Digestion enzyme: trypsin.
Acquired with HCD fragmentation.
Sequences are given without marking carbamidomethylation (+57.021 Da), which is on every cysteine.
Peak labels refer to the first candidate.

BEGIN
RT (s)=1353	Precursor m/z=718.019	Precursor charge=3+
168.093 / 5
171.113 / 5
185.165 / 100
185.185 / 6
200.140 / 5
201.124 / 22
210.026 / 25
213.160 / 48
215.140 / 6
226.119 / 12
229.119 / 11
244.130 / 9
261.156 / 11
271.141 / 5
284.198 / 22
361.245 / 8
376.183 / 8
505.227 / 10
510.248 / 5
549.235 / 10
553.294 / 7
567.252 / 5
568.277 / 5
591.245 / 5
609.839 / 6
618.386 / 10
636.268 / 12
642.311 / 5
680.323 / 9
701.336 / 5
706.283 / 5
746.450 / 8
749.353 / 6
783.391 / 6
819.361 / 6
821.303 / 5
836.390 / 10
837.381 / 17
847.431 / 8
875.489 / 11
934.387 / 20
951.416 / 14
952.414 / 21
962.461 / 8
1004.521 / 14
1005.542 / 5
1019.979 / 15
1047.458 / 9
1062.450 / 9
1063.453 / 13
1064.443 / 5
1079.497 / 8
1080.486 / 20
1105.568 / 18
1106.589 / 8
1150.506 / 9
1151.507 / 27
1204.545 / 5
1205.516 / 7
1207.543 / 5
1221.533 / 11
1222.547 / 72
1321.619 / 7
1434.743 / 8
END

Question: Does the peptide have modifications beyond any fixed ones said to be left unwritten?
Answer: No, nothing to report.

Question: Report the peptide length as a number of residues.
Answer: The peptide is 18 residues long.

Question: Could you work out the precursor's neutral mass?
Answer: (m/z − 1.00728) × 3 = 2151.035 Da.

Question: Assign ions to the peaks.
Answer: 361.245 [y3 +TLK], 618.386 [y5 +KE], 746.450 [y6 +Q], 875.489 [y7 +E], 1004.521 [y8 +E], 1105.568 [y9 +T], 553.294 [y9 2+], 609.839 [y10 2+ +L], 1434.743 [y12 +TD], 783.391 [y13 2+ +M], 847.431 [y14 2+ +K], 962.461 [y16 2+ +DD], 1019.979 [y17 2+ +D], 680.323 [y17 3+], 229.119 [b2 +ID], 819.361 [b7], 934.387 [b8 +D], 1047.458 [b9 +L], 201.124 [a2]

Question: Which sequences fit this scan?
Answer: IDDDKMTDLTEEQKETLK
ID confidence: 0.99